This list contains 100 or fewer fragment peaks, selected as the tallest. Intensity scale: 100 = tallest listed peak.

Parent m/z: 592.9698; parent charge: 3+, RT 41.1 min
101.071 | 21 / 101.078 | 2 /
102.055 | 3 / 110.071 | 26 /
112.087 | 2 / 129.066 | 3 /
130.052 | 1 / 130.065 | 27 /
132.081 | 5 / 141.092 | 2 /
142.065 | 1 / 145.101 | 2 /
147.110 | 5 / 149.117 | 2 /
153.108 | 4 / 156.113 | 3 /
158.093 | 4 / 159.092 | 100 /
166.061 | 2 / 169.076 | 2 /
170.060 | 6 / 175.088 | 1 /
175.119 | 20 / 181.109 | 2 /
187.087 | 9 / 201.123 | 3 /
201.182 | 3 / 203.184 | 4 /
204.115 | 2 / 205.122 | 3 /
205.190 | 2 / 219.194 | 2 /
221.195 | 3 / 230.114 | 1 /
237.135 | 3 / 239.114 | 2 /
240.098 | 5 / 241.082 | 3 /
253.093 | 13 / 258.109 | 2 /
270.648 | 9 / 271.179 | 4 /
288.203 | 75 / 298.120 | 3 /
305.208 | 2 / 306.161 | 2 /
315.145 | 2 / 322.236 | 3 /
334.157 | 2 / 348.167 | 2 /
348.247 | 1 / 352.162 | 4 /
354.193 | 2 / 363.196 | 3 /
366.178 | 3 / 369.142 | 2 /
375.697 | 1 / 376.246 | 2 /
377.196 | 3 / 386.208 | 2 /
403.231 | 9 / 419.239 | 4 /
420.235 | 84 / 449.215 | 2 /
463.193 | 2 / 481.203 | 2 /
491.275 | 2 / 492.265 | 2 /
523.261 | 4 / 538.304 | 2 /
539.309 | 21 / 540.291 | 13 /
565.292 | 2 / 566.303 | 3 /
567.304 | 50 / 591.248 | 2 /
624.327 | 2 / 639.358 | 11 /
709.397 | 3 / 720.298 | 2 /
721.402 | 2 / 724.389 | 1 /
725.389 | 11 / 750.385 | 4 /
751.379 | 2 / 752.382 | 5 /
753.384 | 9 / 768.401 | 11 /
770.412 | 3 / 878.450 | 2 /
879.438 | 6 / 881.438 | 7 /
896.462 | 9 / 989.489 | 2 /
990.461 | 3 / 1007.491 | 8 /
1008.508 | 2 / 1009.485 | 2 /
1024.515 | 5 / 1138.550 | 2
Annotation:
mz,ion
175.119,y1+
288.203,y2+
403.231,y3+
540.291,y4+
270.648,y4++
639.358,y5+
768.401,y6+
896.462,y7+
1024.515,y8+
420.235,b1+
567.304,b2+
753.384,b3+
881.438,b4+
1138.550,b6+
158.093,y1-NH3+
271.179,y2-NH3+
386.208,y3-NH3+
523.261,y4-NH3+
750.385,y6-H2O+
751.379,y6-NH3+
375.697,y6-H2O++
878.450,y7-H2O+
879.438,y7-NH3+
1007.491,y8-NH3+
539.309,a2+
725.389,a3+
230.114,QE-CO internal
237.135,VH internal
240.098,QE-H2O internal
253.093,HD internal
258.109,QE internal
306.161,FW-CO internal
315.145,WQ internal
334.157,FW internal
348.167,EVH-H2O internal
352.162,VHD internal
366.178,EVH internal
481.203,EVHD internal
101.071,Imm-Q
102.055,Imm-E
110.071,Imm-H
112.087,Imm-R-NH3
159.092,Imm-W
Interpretation: [iTRAQ8plex]-DFWQQEVHDIR [99%]
Chemical formula: C73[13C]7H117N22[15N]O23; Monoisotopic mass: 1775.8898 Da; Mass error: -1.2 ppm; Bond coverage: 10 of 10; Measured neutral mass: 1775.888 Da; Residues whose order the peaks leave open: none

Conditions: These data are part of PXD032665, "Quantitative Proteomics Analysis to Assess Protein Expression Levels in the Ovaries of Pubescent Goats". The sample was prepared from Capra hircus. Conditions of this sample: strain: Anhui white goat; material: ovary; itraq mix: prepubertal and pubertal ovaries. Proteolytic enzyme: trypsin. MS/MS acquired on Q Exactive HF.